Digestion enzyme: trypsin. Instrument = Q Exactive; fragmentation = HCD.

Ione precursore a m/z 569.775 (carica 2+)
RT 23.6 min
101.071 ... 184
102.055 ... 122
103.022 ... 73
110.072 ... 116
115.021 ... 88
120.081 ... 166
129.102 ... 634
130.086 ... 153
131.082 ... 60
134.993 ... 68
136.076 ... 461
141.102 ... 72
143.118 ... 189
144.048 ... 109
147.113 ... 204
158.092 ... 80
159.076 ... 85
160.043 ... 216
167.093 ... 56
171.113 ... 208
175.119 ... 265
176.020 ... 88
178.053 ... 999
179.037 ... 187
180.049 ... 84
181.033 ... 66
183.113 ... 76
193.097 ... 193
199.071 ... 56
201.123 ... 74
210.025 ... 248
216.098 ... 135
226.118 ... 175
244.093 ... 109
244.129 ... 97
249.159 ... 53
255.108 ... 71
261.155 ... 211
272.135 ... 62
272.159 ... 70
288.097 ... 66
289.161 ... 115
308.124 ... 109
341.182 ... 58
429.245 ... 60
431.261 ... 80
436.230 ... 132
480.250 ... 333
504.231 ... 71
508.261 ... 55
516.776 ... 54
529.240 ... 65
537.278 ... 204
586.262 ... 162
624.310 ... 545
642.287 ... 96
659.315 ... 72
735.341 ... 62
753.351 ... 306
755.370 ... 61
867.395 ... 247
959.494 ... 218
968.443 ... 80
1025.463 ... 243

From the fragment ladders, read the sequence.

The precursor appears at m/z 569.775 with charge 2+; its neutral mass is 1137.535 Da.

y ladder as read from the C-terminus, with water plus a proton (19.018) as the base:
y1 175.119: +156.101 = R
y2 289.161: +114.042 = N
y3 436.230: +147.069 = F
y4 537.278: +101.048 = T
y5 624.310: +87.032 = S
y6 753.351: +129.041 = E
y7 867.395: +114.044 = N
y8 968.443: +101.048 = T
y9 1025.463: +57.020 = G
Intact peptide (MH+) less the final y ion: 113.08 = L/I

b series from the N-terminal end, starting value H+ (1.007):
b2 171.113: +170.106 = a gap that may be A + V, or G + L/I (this step gives no order)
b3 272.159: +101.046 = T

The spectrum is assigned to LGTNESTFNR, calculated mass 1137.541 Da. Telling L from I takes more than these masses.

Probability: 99%
Fragment assignments: 102.055 imm E, 120.081 imm F, 143.118 a2, 158.092 y1-NH3, 171.113 b2, 175.119 y1, 272.135 y2-NH3, 272.159 b3, 289.161 y2, 436.230 y3, 504.231 y9-H2O²⁺, 537.278 y4, 624.310 y5, 735.341 y6-H2O, 753.351 y6, 867.395 y7, 968.443 y8, 1025.463 y9